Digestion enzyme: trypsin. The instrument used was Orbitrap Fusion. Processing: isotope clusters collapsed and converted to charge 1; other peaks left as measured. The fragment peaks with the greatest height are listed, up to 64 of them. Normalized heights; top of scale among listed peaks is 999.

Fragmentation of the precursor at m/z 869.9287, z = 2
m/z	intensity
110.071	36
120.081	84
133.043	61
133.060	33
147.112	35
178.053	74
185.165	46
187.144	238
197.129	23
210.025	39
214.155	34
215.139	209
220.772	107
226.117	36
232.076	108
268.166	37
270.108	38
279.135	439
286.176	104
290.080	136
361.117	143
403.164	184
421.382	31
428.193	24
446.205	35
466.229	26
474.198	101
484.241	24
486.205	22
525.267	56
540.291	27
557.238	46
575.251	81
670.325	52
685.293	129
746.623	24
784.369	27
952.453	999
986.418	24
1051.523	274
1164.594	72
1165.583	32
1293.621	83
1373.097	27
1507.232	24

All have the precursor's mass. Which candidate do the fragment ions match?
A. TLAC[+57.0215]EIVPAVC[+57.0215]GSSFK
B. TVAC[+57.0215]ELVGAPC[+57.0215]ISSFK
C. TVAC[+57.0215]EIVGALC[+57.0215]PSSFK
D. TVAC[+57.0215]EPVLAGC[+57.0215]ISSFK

Option A. Matching b and y ions: 11 for A, 1 for B, 1 for C and 1 for D.

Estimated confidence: 99%
Fragment assignments:
ion	m/z
y9	952.453
y10	1051.523
a2	187.144
b2	215.139
C[+57.0215]EI internal	403.164
AC[+57.0215]E internal	361.117
C[+57.0215]E internal	290.080
y6	685.293
AC[+57.0215] internal	232.076
b3	286.176
LAC[+57.0215]E internal	474.198
immonium F	120.081
b5	575.251
y11	1164.594
immonium C(cam)	133.043
y5	525.267
b6-H2O	670.325
b5-H2O	557.238
b3-H2O	268.166
b4	446.205
y1	147.112
y7	784.369
b4-H2O	428.193
b2-H2O	197.129